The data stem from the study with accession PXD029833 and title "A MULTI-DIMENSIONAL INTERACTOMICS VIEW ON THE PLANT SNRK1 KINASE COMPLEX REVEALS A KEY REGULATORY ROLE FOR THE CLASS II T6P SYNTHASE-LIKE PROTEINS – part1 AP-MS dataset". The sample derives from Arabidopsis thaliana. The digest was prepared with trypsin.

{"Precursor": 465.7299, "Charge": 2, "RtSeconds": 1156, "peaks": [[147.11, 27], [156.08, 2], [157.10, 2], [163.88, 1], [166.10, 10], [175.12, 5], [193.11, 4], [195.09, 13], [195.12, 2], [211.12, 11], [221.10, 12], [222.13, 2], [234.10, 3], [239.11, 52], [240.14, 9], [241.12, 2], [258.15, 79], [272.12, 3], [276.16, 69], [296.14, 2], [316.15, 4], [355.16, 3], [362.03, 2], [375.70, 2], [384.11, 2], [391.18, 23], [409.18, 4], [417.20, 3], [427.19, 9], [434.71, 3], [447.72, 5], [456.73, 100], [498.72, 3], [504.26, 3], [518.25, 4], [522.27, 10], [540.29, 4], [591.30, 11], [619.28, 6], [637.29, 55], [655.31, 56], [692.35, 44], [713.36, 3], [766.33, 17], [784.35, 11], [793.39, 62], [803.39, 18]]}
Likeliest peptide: HTTSIDEK, 99%
PTMs: none
Theoretical neutral mass: 929.4454 Da
Explained intensity: 86%
Bond coverage: 7 of 7
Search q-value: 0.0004
Measured neutral mass: 929.445 Da
Ion assignments:
147.11  y1
211.12  a2
221.10  b2-H2O
239.11  b2
258.15  y2-H2O
276.16  y2
316.15  int. SID
391.18  y3
409.18  b4-H2O
417.20  int. TSID
427.19  b4
456.73  precursor-H2O 2+
504.26  y4
522.27  b5-H2O
540.29  b5
591.30  y5
637.29  b6-H2O
655.31  b6
692.35  y6
766.33  b7-H2O
784.35  b7
793.39  y7